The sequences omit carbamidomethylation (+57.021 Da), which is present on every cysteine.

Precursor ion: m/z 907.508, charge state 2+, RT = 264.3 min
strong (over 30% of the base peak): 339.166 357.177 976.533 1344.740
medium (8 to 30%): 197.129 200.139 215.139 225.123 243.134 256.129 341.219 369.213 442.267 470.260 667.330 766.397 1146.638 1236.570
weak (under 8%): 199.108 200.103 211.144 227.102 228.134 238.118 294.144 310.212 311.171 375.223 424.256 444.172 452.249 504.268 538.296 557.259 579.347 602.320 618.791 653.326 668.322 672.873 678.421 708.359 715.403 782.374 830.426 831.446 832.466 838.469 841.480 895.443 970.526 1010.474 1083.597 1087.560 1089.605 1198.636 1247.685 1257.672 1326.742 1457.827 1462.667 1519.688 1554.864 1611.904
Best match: ELNLPTGIPIVYELDK, confident, 99%
Modified residues: none | Calculated monoisotopic mass: 1812.9873 Da | Matched intensity: 78% | Order taken from the database: E1-L2, G7-I8, P9-I10, L14-K16
Annotated peaks:
y3 +LDK 375.22
y4 +E 504.27
y5 +Y 667.33
y6 +V 766.40
y8 +PI 976.53
y10 +GI 1146.64
y11 +T 1247.69
y12 +P 1344.74
y12(2+) 672.87
y13 +L 1457.83
b2 +EL 243.13
b3 +N 357.18
b4 +L 470.26
b8 838.47
b2-H2O 225.12
b3-H2O 339.17
b4-H2O 452.25
b7-NH3 708.36
a2 215.14
a4 442.27
int(PT) 199.11
int(LN-CO) 200.14
int(LP) 211.14
int(LN) 228.13
int(PTG-H2O) 238.12
int(PTG) 256.13
int(PIV) 310.21
int(LNL) 341.22
int(LPTG) 369.21
int(PTGIPI) 579.35
int(PIVYE) 602.32
int(PIVYEL) 715.40

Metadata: The sample originates from Homo sapiens. Conditions of this sample: material: cell lysate tryptic digest; method: 1D RP UHPLC-MS/MS, 360 min gradient. Fragmentation: HCD.